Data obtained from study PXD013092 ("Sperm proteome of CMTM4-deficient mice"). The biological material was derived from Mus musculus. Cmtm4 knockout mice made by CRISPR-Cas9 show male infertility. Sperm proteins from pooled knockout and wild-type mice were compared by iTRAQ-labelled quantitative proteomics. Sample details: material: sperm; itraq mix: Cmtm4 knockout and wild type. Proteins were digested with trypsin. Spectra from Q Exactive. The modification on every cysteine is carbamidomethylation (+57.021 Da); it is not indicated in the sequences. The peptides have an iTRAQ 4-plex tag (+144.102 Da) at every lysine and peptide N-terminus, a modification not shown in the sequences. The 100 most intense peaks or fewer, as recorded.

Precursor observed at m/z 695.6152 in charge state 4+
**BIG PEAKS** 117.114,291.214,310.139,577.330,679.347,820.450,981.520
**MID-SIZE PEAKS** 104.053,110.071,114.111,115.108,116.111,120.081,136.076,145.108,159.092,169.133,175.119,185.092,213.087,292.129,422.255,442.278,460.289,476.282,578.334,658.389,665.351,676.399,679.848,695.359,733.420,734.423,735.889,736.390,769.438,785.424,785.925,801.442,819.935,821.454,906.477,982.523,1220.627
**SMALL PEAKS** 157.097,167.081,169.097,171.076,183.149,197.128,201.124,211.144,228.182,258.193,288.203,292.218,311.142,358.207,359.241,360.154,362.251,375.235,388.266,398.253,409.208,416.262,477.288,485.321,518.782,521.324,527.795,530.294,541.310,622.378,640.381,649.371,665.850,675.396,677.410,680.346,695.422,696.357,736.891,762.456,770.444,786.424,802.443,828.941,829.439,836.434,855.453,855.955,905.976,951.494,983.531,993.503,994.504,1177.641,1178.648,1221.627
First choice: LTTPTYGDLNHLVSATMSGVTTSLR
Posterior probability: 99%
Competing matches: none
Modified residues: only the fixed ones; Formula: C117[13C]3H199N32[15N]O40S; Calculated monoisotopic mass: 2778.4344 Da; Precursor mass error: -1.0 ppm; Intensity explained: 60%; Cleavages seen: 19 of 24; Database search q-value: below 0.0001; Protein: Tubulin beta-6 chain (Tubb6, Q922F4); Position in protein: 217-241; Taxon: Mus musculus; Precursor neutral mass: 2778.432 Da; Order not fixed by the main ion series: P4-T5, Y6-D8, L9-N10, A15-T16
Ion assignments: y1 at 175.119; y2 at 288.203; y3 at 375.235; y4 at 476.282; y5 at 577.330; y6 at 676.399; y7 at 733.420; y8 at 820.450; y9 at 951.494; b1 at 258.193; b2 at 359.241; b3 at 460.289; b5 at 658.389; b8 at 993.503; b10 at 1220.627; b11++ at 679.347; b12++ at 735.889; b13++ at 785.424; b14++ at 828.941; y3-NH3 at 358.207; b3-H2O at 442.278; b5-H2O at 640.381; b14-H2O++ at 819.935; b15-H2O++ at 855.453; b16-H2O++ at 905.976; b16-NH3++ at 906.477; internal GV at 157.097; internal VT at 201.124; imm M at 104.053; imm H at 110.071; imm Y at 136.076; whole tag at 145.108; reporter ion at 114.111; reporter ion at 115.108; reporter ion at 116.111; reporter ion at 117.114; y4 isotope at 477.288; y5 isotope at 578.334; b11++ isotope at 679.848; b11++ 2nd isotope at 680.346; y7 isotope at 734.423; b12++ isotope at 736.390; b12++ 2nd isotope at 736.891; b13++ isotope at 785.925; b13++ 2nd isotope at 786.424; y8 isotope at 821.454; b14++ isotope at 829.439; b15-H2O++ isotope at 855.955; b8 isotope at 994.504; b10 isotope at 1221.627